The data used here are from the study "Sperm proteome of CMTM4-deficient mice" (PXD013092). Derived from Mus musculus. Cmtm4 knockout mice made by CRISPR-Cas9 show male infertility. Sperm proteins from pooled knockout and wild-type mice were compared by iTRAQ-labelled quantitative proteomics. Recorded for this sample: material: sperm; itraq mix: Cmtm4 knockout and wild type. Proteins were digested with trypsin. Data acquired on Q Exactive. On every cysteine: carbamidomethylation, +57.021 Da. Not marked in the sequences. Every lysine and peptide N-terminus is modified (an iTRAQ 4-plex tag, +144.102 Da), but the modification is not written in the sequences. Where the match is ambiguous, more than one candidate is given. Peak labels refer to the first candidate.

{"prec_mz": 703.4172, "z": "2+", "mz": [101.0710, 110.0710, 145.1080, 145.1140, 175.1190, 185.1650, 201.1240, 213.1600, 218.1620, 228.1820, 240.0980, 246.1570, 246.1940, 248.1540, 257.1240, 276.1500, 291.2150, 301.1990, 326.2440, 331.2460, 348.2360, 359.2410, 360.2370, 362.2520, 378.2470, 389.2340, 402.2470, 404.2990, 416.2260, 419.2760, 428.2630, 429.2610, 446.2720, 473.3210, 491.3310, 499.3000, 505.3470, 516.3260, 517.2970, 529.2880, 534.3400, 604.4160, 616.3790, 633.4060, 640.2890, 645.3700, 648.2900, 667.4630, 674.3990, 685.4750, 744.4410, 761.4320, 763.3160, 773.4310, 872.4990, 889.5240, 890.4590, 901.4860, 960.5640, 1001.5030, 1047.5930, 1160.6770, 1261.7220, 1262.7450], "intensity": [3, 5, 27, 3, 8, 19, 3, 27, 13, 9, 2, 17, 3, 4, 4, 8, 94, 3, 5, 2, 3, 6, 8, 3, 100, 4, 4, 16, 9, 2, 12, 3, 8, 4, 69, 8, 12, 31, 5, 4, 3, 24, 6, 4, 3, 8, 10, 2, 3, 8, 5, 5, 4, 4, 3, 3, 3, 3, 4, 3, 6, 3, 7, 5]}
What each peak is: 291.2150 -> y1 +K, 404.2990 -> y2 +L, 505.3470 -> y3 +T, 633.4060 -> y4 +Q, 889.5240 -> y6 +QQ, 960.5640 -> y7 +A, 1047.5930 -> y8 +S, 1160.6770 -> y9 +L, 246.1570 -> b1 +T, 359.2410 -> b2 +L, 446.2720 -> b3 +S, 645.3700 -> b5 +AQ, 773.4310 -> b6 +Q, 901.4860 -> b7 +Q, 616.3790 -> y4-NH3, 744.4410 -> y5-NH3, 872.4990 -> y6-NH3, 428.2630 -> b3-H2O, 499.3000 -> b4-H2O, 218.1620 -> a1, 331.2460 -> a2, 101.0710 -> Q immonium, 145.1080 -> cleaved tag
Candidates, best first:
* TLSAQQQTLK [99%]
Formula: C55[13C]6H108N16[15N]2O19
Calculated mass: 1404.8180 Da
Precursor mass error: +1.3 ppm
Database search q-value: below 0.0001
Source protein: Spermatogenesis-associated protein 20 (Spata20, Q80YT5)
Organism: Mus musculus
Precursor neutral mass: 1404.820 Da
Residues whose order the peaks leave open: none